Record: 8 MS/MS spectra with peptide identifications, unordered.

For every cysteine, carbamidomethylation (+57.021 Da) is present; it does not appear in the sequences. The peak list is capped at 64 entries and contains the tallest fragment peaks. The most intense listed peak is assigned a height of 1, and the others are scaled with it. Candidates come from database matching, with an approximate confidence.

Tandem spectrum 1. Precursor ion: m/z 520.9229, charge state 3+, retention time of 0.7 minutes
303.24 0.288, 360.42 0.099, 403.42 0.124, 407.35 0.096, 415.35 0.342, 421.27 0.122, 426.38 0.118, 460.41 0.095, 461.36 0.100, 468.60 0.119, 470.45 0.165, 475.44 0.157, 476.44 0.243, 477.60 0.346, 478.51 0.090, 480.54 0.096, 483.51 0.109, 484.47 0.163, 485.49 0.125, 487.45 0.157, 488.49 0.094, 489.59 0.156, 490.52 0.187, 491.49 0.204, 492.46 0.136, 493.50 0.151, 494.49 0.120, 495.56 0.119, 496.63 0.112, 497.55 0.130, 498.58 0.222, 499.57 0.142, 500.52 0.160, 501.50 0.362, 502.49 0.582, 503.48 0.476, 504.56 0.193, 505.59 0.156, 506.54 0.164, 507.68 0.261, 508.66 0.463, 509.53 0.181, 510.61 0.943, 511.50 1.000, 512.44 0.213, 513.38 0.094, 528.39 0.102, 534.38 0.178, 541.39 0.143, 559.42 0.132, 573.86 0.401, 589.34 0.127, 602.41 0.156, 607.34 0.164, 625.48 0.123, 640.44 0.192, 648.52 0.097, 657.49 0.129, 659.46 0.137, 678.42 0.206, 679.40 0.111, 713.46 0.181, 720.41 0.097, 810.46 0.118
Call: ENEAYLQGQLGNPK (confidence 99%)
Mods: none
Molecular formula: C67H105N19O24
Precursor mass error: -7.1 ppm
Share of listed intensity explained: 18%
Backbone bonds with an ion: 7 of 13
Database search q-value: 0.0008
Measured neutral mass: 1559.747 Da
Annotated peaks: 573.86: b10 2+ | 477.60: y9 2+ | 415.35: y4 | 713.46: y7 | 607.34: b5 | 602.41: b11 2+ | 659.46: y12 2+ or b12 2+ | 559.42: y10 2+ | 589.34: b5-H2O | 421.27: y8 2+ | 528.39: y5 | 720.41: b6

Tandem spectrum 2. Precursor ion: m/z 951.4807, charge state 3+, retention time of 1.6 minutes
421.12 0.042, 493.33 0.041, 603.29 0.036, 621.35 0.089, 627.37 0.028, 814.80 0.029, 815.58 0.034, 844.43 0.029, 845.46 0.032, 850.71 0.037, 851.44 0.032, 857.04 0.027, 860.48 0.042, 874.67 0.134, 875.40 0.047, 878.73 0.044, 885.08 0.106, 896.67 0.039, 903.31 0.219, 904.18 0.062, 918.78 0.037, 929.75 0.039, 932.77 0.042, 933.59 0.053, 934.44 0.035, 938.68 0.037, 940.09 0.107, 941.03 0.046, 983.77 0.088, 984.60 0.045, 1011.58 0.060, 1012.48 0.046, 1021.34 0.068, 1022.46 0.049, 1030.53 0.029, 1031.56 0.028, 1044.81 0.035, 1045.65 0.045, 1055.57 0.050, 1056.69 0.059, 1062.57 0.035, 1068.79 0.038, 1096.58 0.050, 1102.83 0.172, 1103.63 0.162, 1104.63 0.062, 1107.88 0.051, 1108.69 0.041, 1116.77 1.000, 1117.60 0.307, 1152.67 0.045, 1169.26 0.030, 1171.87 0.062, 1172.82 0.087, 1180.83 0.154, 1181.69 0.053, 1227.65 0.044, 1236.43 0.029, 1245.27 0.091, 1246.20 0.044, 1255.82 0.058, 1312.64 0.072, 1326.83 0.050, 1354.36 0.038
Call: LSYEQPIETYSTNVMGTVHLLETVK (confidence 90%)
Mods: none
Molecular formula: C127H202N30O42S
Precursor mass error: -3.9 ppm
Share of listed intensity explained: 35%
Backbone bonds with an ion: 8 of 24
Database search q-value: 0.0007
Measured neutral mass: 2851.420 Da
Annotated peaks: 1116.77: y20 2+ | 1180.83: y21 2+ | 885.08: y23 3+ | 1245.27: y22 2+ | 621.35: b5 | 1011.58: y18 2+ | 1096.58: y10 | 1227.65: y11 | 493.33: b4 | 896.67: y16 2+ | 603.29: b5-H2O

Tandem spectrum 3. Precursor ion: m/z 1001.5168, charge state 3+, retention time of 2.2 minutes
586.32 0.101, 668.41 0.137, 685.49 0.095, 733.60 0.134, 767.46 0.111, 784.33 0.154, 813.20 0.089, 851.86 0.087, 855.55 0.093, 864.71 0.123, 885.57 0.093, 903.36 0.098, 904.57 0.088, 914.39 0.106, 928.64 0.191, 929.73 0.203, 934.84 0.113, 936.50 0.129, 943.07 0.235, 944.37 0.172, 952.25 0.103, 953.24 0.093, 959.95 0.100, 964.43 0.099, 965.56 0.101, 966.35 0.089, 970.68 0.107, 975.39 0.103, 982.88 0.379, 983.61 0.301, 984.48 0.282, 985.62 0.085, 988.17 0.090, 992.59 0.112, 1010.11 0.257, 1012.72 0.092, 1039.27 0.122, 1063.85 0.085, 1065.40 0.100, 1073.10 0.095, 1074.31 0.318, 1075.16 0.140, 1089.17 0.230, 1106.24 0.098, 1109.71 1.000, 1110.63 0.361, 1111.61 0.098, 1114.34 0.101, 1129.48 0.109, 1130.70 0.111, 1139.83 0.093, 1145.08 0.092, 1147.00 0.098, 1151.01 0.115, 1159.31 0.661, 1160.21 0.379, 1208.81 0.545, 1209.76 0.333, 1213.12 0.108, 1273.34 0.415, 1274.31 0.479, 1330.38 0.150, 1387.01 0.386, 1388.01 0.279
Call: TQNLEVVAQYQFDFGLRPAISYVQSK as its M+1 isotope (confidence 90%)
Mods: none
Molecular formula: C137H209N35O41
Share of listed intensity explained: 41%
Backbone bonds with an ion: 11 of 25
Measured neutral mass: 3001.529 Da (M+1 peak)
Annotated peaks: 1109.71: y19 2+ | 1159.31: y20 2+ | 1208.81: y21 2+ | 1273.34: y22 2+ | 1387.01: y24 2+ | 1074.31: y18 2+ | 983.61: b9 | 1010.11: y17 2+ | 928.64: y16 2+ | 784.33: b7 | 733.60: y13 2+ | 864.71: y15 2+ | 992.59: y9 | 1129.48: b10-NH3 | 586.32: b5 | 855.55: b8 or y15-H2O 2+

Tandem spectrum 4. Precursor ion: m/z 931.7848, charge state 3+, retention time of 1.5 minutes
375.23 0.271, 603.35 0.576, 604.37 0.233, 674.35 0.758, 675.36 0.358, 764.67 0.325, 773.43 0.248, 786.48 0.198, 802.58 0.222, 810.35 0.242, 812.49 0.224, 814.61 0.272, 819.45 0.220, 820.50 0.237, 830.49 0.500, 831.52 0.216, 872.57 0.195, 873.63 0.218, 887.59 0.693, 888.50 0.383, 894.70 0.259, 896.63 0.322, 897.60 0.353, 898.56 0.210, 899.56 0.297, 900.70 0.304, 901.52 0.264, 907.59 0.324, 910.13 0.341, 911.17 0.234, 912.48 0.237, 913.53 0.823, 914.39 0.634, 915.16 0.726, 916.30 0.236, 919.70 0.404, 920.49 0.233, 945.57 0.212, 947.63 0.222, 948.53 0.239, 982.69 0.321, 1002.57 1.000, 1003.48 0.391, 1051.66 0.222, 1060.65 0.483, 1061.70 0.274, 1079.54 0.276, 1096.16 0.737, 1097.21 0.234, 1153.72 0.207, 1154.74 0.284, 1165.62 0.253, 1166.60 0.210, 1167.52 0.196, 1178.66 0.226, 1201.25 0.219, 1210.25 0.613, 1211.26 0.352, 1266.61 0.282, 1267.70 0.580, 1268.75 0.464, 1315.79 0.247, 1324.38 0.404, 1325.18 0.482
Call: VAEYVKDDEAFLFTYGDGVADLDIK (confidence 99%)
Mods: none
Molecular formula: C128H189N27O43
Precursor mass error: -3.8 ppm
Share of listed intensity explained: 48%
Backbone bonds with an ion: 11 of 24
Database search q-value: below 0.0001
Measured neutral mass: 2792.333 Da
Annotated peaks: 1002.57: y10 | 674.35: y6 | 1096.16: b20 2+ | 887.59: b15-H2O 2+ | 1210.25: b22 2+ | 1267.70: b23 2+ or b11 | 603.35: y5 | 830.49: y8 | 1060.65: b19 2+ | 1324.38: b24 2+ | 1003.48: y10 isotope | 675.36: y6 isotope | 764.67: b13 2+ | 896.63: b15 2+ | 982.69: b17 2+ | 1266.61: y12 | 375.23: y3 | 1165.62: y11 | 773.43: y7 | 604.37: y5 isotope | 812.49: y8-H2O | 1051.66: b19-H2O 2+ | 1201.25: b22-H2O 2+ | 831.52: y8 isotope | 945.57: y9 | 1166.60: y11 isotope | 1153.72: b21 2+

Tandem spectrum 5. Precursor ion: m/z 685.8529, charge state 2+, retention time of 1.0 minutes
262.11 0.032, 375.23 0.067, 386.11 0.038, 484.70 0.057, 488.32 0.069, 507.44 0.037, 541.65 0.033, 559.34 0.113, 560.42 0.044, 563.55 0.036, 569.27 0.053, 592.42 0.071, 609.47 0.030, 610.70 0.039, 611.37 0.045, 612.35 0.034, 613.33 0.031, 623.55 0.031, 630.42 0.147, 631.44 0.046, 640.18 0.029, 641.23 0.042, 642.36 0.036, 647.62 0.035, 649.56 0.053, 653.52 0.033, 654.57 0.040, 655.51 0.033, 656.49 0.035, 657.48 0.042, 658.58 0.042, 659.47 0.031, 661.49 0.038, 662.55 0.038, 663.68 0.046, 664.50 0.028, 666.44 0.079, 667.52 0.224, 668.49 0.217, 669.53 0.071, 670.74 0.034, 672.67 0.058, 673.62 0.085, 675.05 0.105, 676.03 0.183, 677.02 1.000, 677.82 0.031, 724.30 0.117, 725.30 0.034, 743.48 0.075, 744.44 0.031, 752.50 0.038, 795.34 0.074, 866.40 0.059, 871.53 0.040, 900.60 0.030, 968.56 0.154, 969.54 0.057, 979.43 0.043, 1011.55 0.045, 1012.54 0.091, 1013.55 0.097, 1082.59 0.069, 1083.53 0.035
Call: QCNPQLAALLDK (confidence 99%)
Mods: only the fixed ones
Molecular formula: C58H99N17O19S
Precursor mass error: -8.1 ppm
Share of listed intensity explained: 47%
Backbone bonds with an ion: 8 of 11
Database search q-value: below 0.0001
Measured neutral mass: 1369.691 Da
Annotated peaks: 677.02: p-H2O 2+ | 968.56: y9 | 630.42: y6 | 724.30: b6-NH3 | 559.34: y5 | 743.48: y7 | 795.34: b7-NH3 | 488.32: y4 | 1082.59: y10 | 866.40: b8-NH3 | 969.54: y9 isotope | 631.44: y6 isotope | 560.42: y5 isotope | 979.43: b9-NH3 | 871.53: y8 | 386.11: b3-NH3 | 1083.53: y10 isotope | 725.30: b6-NH3 isotope | 262.11: y2 | 744.44: y7 isotope

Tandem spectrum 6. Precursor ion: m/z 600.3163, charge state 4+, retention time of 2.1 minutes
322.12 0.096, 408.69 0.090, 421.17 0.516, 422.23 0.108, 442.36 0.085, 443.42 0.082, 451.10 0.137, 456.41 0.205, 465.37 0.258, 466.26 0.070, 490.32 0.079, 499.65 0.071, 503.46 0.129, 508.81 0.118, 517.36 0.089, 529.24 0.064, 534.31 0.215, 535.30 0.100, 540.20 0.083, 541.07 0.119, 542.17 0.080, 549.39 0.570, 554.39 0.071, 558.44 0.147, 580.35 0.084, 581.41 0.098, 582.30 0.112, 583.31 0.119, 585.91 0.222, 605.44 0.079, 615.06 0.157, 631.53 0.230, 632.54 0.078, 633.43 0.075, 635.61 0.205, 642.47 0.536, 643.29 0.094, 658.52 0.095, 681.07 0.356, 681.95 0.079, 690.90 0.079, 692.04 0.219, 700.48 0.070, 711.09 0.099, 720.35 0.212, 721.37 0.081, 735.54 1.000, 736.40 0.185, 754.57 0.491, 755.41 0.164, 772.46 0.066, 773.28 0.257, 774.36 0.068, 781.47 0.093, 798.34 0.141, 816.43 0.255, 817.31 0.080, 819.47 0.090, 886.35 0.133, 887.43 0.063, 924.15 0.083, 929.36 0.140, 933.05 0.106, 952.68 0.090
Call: KGETLADTISVISTYVDAIVM[+15.9949]R (confidence 99%)
Mods: oxidation on M21
Molecular formula: C104H176N26O36S
Precursor mass error: -4.2 ppm
Share of listed intensity explained: 56%
Backbone bonds with an ion: 13 of 21
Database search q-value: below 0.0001
Measured neutral mass: 2397.236 Da
Annotated peaks: 735.54: y13 2+ | 549.39: b11-H2O 2+ | 642.47: y11 2+ | 421.17: y3 | 465.37: b9 2+ | 816.43: b8 | 585.91: y10 2+ | 692.04: y12 2+ | 534.31: y4 | 720.35: y6 | 615.06: b12 2+ | 558.44: b11 2+ | 798.34: b8-H2O | 583.31: b6-NH3 | 508.81: b10 2+ | 582.30: b6-H2O | 422.23: y3 isotope | 933.05: b18 2+ | 535.30: y4 isotope | 322.12: y2 | 658.52: b13 2+ | 408.69: b8 2+ | 819.47: y7 | 924.15: b18-H2O 2+ | 721.37: y6 isotope | 817.31: b8 isotope | 605.44: y5 | 529.24: b5

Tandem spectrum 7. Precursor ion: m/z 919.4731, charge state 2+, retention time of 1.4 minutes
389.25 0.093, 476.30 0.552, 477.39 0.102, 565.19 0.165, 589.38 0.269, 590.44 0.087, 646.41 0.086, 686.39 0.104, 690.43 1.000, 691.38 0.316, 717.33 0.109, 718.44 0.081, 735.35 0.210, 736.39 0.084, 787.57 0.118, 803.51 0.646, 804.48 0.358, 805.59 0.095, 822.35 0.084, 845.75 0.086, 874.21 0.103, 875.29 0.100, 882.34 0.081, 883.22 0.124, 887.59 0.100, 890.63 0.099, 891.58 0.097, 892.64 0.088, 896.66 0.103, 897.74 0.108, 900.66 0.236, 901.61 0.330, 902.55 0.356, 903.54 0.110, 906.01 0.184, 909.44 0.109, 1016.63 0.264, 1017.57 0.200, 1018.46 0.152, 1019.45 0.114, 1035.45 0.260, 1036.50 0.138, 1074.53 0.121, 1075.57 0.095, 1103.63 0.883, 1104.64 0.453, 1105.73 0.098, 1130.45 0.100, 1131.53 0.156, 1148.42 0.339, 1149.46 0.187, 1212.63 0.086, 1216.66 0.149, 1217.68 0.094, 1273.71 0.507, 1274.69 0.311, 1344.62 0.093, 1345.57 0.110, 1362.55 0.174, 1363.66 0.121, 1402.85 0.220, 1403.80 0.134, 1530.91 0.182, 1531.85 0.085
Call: FCGAEGLSNVITLSTLR (confidence 99%)
Mods: only the fixed ones
Molecular formula: C79H132N22O26S
Precursor mass error: -4.8 ppm
Share of listed intensity explained: 76%
Backbone bonds with an ion: 12 of 16
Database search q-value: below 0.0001
Measured neutral mass: 1836.932 Da
Annotated peaks: 690.43: y6 | 1103.63: y10 | 803.51: y7 | 476.30: y4 | 1273.71: y12 | 1104.64: y10 isotope | 804.48: y7 isotope | 902.55: y8 | 1148.42: b11 | 691.38: y6 isotope | 1274.69: y12 isotope | 589.38: y5 | 1016.63: y9 | 1035.45: b10 | 1402.85: y13 | 735.35: b7 | 1017.57: y9 isotope | 1149.46: b11 isotope | 1530.91: y15 | 1362.55: b13 | 565.19: b5 | 1131.53: b11-NH3 | 1216.66: y11 | 1036.50: b10 isotope | 1403.80: y13 isotope | 1363.66: b13 isotope | 903.54: y8 isotope | 1345.57: b13-NH3 | 717.33: b7-H2O | 477.39: y4 isotope | 1130.45: b11-H2O | 1217.68: y11 isotope | 1344.62: b13-H2O | 389.25: y3 | 590.44: y5 isotope | 1531.85: y15 isotope | 736.39: b7 isotope | 822.35: b8

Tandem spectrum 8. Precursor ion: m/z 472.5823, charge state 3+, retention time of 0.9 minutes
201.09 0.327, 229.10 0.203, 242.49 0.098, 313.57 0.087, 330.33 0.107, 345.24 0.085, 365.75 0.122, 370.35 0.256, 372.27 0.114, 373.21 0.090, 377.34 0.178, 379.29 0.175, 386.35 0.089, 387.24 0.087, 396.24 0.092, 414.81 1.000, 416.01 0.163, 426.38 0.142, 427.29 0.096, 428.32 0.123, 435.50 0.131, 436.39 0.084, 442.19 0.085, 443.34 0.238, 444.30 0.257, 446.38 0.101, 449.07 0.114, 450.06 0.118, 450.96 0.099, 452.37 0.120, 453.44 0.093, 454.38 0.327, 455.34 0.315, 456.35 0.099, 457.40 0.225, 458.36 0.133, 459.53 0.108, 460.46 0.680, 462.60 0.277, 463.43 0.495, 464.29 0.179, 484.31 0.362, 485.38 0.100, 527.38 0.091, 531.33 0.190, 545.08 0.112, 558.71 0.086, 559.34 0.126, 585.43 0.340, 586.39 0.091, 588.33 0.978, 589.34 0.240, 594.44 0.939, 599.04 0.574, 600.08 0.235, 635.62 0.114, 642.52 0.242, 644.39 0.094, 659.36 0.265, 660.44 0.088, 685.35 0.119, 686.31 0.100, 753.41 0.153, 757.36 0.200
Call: DIADAVTAAGVDVAK (confidence 99%)
Mods: none
Molecular formula: C60H102N16O23
Precursor mass error: -3.7 ppm
Share of listed intensity explained: 40%
Backbone bonds with an ion: 6 of 14
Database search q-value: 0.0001
Measured neutral mass: 1414.725 Da
Annotated peaks: 414.81: b9 2+ | 588.33: y6 | 594.44: y13 2+ | 585.43: y13-H2O 2+ or b6 | 201.09: a2 | 659.36: y7 | 589.34: y6 isotope | 443.34: b10 2+ | 229.10: b2 | 757.36: b8 | 531.33: y5 | 379.29: b8 2+ | 365.75: y8 2+ | 330.33: y7 2+ | 660.44: y7 isotope | 558.71: y12 2+

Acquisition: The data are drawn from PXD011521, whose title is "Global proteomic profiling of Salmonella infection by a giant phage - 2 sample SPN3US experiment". Protease: trypsin. The measurements were made on LTQ Orbitrap Velos. Low-resolution MS/MS; allow 0.5 m/z on fragment masses.